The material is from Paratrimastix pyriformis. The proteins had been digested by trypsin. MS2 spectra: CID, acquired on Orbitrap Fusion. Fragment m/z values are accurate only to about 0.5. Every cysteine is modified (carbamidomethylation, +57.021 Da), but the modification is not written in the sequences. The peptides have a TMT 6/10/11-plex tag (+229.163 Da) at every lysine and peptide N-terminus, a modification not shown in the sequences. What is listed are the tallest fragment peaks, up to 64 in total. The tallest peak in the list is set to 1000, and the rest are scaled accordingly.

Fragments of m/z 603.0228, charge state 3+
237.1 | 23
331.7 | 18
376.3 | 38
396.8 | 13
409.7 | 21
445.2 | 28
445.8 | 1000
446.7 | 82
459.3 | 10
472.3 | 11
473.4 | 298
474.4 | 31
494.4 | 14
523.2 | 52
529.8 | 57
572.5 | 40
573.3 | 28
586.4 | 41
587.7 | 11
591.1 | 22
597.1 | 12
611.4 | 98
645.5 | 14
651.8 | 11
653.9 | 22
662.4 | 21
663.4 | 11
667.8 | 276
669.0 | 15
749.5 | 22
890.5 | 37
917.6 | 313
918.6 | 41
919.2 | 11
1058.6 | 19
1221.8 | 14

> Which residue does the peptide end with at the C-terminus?
Lysine, i.e. K.

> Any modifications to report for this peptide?
No modification to report.

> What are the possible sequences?
RFEIDPAYLPK (0.99)

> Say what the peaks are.
376.3: y1
473.4: y2
237.1: y2^2
586.4: y3
749.5: y4
917.6: y6
573.3: y8^2
662.4: b3
890.5: b5
445.8: b5^2
1058.6: b7
529.8: b7^2
611.4: b8^2
667.8: b9^2
474.4: y2 13C
663.4: b3 13C
918.6: y6 13C

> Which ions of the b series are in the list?
b3, b5, b7, b8 and b9.

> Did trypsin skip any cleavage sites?
1: after R1.

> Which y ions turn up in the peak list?
y1, y2, y3, y4, y6 and y8.

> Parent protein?
Uncharacterized protein (PAPYR_3364, A0ABQ8UUE1), residues 157 to 167.